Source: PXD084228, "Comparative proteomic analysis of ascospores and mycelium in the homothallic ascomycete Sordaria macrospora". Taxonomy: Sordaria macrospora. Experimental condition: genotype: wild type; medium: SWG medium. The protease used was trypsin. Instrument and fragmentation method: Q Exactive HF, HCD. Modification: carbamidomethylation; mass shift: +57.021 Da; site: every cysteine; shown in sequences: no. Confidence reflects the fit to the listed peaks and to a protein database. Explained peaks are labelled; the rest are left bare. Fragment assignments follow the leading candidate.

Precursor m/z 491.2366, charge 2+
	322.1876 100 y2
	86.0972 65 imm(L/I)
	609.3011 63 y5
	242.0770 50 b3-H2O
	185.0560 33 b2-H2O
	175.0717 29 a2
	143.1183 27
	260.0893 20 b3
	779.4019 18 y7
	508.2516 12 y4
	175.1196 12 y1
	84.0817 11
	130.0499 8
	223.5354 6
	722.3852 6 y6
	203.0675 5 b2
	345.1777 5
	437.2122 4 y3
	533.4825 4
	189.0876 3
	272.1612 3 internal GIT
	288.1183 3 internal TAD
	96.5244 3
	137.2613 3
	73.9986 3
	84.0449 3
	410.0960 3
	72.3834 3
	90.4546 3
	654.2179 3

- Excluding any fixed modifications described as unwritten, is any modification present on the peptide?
  Negative.

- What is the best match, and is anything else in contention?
  DSGITADFR
Certainty: 0.99
Other contenders: none found

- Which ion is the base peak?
  m/z 322.1876 = y2; the last 2 residues (FR), charge 1+.

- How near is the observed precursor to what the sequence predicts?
  Calculated m/z: 491.2354; error: +2.4 ppm.

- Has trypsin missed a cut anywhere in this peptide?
  No missed sites.